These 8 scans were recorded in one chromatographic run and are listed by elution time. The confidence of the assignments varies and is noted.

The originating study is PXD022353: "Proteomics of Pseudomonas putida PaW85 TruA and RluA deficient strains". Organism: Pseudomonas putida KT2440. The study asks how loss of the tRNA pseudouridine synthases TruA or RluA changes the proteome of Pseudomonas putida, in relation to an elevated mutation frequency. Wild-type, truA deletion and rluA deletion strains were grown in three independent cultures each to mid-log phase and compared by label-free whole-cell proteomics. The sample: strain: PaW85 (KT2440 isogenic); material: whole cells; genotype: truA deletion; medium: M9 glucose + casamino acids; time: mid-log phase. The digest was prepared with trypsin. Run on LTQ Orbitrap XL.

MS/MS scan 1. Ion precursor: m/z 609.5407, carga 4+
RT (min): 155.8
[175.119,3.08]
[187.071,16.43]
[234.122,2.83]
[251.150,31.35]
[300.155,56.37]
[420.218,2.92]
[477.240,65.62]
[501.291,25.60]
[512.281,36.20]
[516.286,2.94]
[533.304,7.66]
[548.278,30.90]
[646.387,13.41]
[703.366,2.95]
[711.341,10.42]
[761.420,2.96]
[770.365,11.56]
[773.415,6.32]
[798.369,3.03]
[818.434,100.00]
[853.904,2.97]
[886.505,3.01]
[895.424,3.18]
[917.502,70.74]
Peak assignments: 175.119 (y1); 420.218 (y4); 477.240 (y5); 548.278 (y6); 711.341 (y7); 798.369 (y8); 895.424 (y9); 251.150 (b2); 770.365 (b12++)
Suggested sequence: IHFDDIRPEEWTPSYAGASSR isolated at M+1
Certainty: 0.90
Other possibilities: none
Species: Pseudomonas putida

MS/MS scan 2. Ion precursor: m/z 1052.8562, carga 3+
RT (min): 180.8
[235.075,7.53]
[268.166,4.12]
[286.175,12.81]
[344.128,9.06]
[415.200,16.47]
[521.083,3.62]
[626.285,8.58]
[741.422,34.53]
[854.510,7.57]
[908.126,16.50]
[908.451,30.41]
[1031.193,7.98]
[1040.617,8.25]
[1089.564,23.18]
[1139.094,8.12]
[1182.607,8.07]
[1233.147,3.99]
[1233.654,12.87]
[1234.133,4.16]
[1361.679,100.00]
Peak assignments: 741.422 (y7); 854.510 (y8); 1040.617 (y10); 1089.564 (y20++); 1139.094 (y21++); 1182.607 (y22++); 1233.147 (y23++); 1361.679 (y25++); 286.175 (b3); 268.166 (b3-H2O); 415.200 (b4-H2O); 235.075 (SM[+15.9949] internal); 1233.654 (y23++ isotope)
Suggested sequence: VVSM[+15.9949]PC[+57.0215]TSVFDAQDAAYKQSVLPVEVAAR isolated at M+2
Certainty: 0.70
Other possibilities: VVSM[+15.9949]PC[+57.0215]TSVFDAQDAAYKQSVLPLEVGAR isolated at M+2 - 0.20
Another sequence also explains some of the peaks.

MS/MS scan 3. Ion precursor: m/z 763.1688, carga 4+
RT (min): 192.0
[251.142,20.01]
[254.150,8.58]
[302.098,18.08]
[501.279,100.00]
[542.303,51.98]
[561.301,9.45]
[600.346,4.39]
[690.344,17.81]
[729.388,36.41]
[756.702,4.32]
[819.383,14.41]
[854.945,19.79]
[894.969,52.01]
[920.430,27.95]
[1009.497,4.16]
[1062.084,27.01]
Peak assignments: 501.279 (y5); 251.142 (y5++); 600.346 (y6); 729.388 (y7); 1062.084 (b20++)
Suggested sequence: EQILIGHTPGTIEALHVLAEPVEVPASAR isolated at M+2
Certainty: 0.60
Other possibilities: none

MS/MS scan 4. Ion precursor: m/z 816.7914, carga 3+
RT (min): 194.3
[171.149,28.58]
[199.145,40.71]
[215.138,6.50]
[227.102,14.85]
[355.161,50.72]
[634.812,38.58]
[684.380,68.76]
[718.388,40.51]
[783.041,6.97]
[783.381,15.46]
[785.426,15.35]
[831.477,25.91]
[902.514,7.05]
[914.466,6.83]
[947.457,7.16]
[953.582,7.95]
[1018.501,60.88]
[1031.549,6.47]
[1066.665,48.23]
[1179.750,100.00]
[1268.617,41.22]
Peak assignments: 684.380 (y7); 785.426 (y8); 914.466 (y9); 1268.617 (y12); 634.812 (y12++); 215.138 (b2); 953.582 (b8); 1066.665 (b9); 1179.750 (b10); 227.102 (PE internal); 355.161 (PEQ internal)
Suggested sequence: TLNLRIELILPEQETPAQAAAR isolated at M+1
Certainty: 0.90
Other possibilities: none
Species: Pseudomonas putida

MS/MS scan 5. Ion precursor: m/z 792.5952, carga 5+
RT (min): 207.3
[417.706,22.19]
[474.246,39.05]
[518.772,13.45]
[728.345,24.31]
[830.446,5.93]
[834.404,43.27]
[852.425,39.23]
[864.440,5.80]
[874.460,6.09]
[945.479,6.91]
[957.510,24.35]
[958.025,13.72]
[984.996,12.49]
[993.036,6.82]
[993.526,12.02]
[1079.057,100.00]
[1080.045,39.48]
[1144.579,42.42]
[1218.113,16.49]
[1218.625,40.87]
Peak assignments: 830.446 (y7); 957.510 (y17++); 993.036 (y18++); 1079.057 (y20++); 1144.579 (y21++); 1218.113 (y22++); 852.425 (b9); 518.772 (b11++); 834.404 (b9-H2O); 417.706 (b9-H2O++); 474.246 (b10-H2O++); 1218.625 (y22++ isotope)
Suggested sequence: HLAVASDGTIAAC[+57.0215]QQFMGDADETAELLAIKRPGEPFK isolated at M+1
Certainty: 0.60
Other possibilities: none

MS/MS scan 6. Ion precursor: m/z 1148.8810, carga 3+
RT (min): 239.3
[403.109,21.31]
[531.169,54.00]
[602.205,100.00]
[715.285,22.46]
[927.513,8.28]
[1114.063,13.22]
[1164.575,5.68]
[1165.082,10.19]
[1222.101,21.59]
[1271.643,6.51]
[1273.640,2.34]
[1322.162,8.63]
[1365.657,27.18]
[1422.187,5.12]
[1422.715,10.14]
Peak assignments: 927.513 (y9); 1273.640 (y13); 1114.063 (y21++); 1164.575 (y22++); 1222.101 (y23++); 1271.643 (y24++); 1322.162 (y25++); 1365.657 (y26++); 403.109 (b3); 531.169 (b4); 602.205 (b5); 715.285 (b6); 1165.082 (y22++ isotope)
Suggested sequence: C[+57.0215]MQ[-17.0265]QALSTVDTPIDYLNTHGTSTPVGDVAEIK
Certainty: 0.30
Other possibilities: C[+57.0215]MQQ[-17.0265]ALSTVDTPIDYLNTHGTSTPVGDVAEIK - 0.05
Positional isomers that this scan does not fully resolve.

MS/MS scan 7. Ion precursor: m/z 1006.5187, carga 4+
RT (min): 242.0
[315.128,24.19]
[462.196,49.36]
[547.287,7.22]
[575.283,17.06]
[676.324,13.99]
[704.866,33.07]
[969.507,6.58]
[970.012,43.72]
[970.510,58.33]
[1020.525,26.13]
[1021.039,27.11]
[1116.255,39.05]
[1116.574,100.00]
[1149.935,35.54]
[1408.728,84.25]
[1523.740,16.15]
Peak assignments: 969.507 (y9); 1408.728 (y14); 704.866 (y14++); 1523.740 (y15); 1116.574 (y21++); 1116.255 (y32+++); 1149.935 (y33+++); 315.128 (b4); 462.196 (b5); 575.283 (b6); 676.324 (b7); 547.287 (a6); 970.510 (y9 isotope)
Suggested sequence: GGAEFITPLTLQALSGHPVHMDLLDPAAEAAMGHIELAK isolated at M+1
Certainty: 0.55
Other possibilities: none

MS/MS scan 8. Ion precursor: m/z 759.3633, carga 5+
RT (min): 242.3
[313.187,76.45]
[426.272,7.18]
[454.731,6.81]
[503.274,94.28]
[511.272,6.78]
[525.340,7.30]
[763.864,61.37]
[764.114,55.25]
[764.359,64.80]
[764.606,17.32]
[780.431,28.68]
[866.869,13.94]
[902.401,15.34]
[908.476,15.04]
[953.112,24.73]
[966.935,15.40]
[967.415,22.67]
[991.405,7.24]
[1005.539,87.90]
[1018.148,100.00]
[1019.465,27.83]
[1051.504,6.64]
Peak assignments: 780.431 (y6); 908.476 (y7); 1005.539 (y8); 503.274 (y8++)
Suggested sequence: NHFQSLQQHWDAN[+0.9840]EMDKISEFVTPQMLEFLK isolated at M+1
Certainty: 0.15
Other possibilities: N[+0.9840]HFQSLQQHWDANEMDKISEFVTPQMLEFLK isolated at M+1 - 0.15; NHFQSLQQHWDANEMDKISEFVTPQMLEFLK isolated at M+2 - 0.10; NHFQSLQQ[+0.9840]HWDANEMDKISEFVTPQMLEFLK isolated at M+1 - 0.05
The extra dalton could be deamidation or an isotope peak.